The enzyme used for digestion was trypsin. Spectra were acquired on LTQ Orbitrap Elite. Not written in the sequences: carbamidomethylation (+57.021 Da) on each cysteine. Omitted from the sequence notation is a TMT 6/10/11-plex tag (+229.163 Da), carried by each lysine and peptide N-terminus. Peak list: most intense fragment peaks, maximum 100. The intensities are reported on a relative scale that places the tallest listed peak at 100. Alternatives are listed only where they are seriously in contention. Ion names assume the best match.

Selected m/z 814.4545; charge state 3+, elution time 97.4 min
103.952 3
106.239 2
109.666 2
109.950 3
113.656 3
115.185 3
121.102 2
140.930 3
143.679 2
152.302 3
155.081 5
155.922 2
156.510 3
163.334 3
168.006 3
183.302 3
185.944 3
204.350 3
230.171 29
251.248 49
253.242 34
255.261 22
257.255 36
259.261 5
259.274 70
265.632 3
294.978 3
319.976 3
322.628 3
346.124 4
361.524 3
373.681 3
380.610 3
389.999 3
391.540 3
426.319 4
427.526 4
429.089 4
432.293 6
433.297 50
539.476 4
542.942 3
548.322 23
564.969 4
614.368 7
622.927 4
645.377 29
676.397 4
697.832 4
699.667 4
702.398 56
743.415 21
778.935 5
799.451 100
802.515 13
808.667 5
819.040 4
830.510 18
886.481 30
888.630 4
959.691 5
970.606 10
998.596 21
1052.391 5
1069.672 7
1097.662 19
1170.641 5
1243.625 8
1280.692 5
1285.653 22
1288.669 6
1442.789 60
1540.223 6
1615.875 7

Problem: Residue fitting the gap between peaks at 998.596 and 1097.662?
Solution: A gap of 99.066 fits valine (V), residue mass 99.068.

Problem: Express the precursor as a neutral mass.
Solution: It comes to 2440.342 Da, via (m/z − 1.00728) × 3.

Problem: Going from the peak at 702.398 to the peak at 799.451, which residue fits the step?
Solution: For a gap of 97.053, the match is proline (P), with residue mass 97.053.

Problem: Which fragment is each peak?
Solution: 433.297: y2+; 548.322: y3+; 645.377: y4+; 702.398: y5+; 799.451: y6+; 886.481: y7+; 1243.625: y10+; 830.510: b4+; 998.596: b6+; 1097.662: b7+; 1442.789: b10+; 802.515: a4+; 970.606: a6+; 1069.672: a7+; 155.081: int(PG); 346.124: int(TED); 230.171: intact tag

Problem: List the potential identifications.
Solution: GKGEPAVTEDLSPGPDGK
Certainty: high, 99%